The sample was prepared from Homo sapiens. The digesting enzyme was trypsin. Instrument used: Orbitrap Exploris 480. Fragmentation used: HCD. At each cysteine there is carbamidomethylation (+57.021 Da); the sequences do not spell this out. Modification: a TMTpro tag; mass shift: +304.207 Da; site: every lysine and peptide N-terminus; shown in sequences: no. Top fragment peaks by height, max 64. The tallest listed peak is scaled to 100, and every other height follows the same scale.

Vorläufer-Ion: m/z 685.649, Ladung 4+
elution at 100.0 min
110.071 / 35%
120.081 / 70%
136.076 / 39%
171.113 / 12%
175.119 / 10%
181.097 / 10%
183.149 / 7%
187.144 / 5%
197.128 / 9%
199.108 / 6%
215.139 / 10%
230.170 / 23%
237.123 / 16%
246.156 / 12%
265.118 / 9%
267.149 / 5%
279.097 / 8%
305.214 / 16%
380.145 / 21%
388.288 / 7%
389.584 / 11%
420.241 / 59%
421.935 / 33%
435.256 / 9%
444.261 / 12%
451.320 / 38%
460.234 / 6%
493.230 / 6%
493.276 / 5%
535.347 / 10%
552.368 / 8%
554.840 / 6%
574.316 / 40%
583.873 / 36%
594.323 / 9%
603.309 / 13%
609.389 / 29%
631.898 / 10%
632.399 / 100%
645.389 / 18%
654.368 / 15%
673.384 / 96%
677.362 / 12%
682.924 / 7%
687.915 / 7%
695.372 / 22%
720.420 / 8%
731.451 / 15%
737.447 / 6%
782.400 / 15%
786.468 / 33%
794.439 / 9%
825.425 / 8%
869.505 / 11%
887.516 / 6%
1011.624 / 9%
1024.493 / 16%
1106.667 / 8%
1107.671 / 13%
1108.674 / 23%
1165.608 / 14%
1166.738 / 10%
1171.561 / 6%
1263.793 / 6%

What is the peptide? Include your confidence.
DPGVITYDLPTPPGEKK
Confidence: 99%
Other contenders: none

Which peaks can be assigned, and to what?
immonium Y at 136.076 | internal-PT-CO at 171.113 | internal-PT-H2O at 181.097 | internal-IT-CO at 187.144 | internal-IT-H2O at 197.128 | internal-PT at 199.108 | internal-IT at 215.139 | internal-TY-CO at 237.123 | internal-TY at 265.118 | internal-YD at 279.097 | cleaved tag at 305.214 | internal-TYD at 380.145 | y5^3+ at 389.584 | b1 at 420.241 | y6^3+ at 421.935 | y1 at 451.320 | internal-ITYD at 493.230 | y4^2+ at 535.347 | b3 at 574.316 | y5^2+ at 583.873 | y6^2+ at 632.399 | a4 at 645.389 | b4 at 673.384 | y7^2+ at 682.924 | y8^2+ at 731.451 | b5 at 786.468 | b6-H2O at 869.505 | b6 at 887.516 | b8 at 1165.608 | y5 at 1166.738 | y6 at 1263.793

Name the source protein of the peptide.
Valine--tRNA ligase (VARS1, P26640), residues 274 to 290.

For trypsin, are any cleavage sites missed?
Missed sites: 1, after K16.

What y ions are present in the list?
y1, y4, y5, y6, y7 and y8.

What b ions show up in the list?
b1, b3, b4, b5, b6 and b8.